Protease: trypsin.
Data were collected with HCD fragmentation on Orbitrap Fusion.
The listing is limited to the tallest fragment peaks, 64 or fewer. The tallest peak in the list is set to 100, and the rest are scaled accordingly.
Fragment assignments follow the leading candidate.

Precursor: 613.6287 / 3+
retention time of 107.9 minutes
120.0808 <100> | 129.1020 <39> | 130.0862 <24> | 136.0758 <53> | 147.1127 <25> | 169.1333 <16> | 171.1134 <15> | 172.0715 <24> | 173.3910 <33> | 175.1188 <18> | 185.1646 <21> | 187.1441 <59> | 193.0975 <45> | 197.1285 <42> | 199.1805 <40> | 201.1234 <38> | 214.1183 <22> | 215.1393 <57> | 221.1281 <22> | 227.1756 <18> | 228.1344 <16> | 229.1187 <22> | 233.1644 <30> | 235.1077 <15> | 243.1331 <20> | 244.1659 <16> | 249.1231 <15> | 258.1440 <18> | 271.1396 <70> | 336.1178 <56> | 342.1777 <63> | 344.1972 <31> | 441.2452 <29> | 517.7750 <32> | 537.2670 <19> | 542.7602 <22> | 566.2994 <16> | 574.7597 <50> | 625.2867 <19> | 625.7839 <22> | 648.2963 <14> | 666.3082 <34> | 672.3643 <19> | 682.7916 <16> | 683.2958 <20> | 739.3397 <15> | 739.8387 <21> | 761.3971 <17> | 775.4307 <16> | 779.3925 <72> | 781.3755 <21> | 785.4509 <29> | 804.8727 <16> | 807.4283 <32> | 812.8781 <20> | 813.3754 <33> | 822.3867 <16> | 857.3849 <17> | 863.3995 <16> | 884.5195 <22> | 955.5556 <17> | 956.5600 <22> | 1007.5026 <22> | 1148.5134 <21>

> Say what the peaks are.
120.0808 -> imm(F), 187.1441 -> a2, 215.1393 -> b2, 574.7597 -> y10 2+, 197.1285 -> b2-H2O, 813.3754 -> y14 2+ isotope, 344.1972 -> b3-H2O, 542.7602 -> y10-CH4SO 2+, 625.7839 -> y11 2+ isotope, 739.8387 -> y13 2+ isotope, 1148.5134 -> y10, 683.2958 -> y12 2+ isotope, 812.8781 -> y14 2+, 625.2867 -> y11 2+, 175.1188 -> y1, 857.3849 -> y7, 682.7916 -> y12 2+, 863.3995 -> y15 2+, 739.3397 -> y13 2+

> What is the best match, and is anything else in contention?
ITFLDTPGHEAFTSM[Oxidation]R
Certainty: 99%
Next best: none close

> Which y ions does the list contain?
y1, y7, y10, y11, y12, y13, y14 and y15.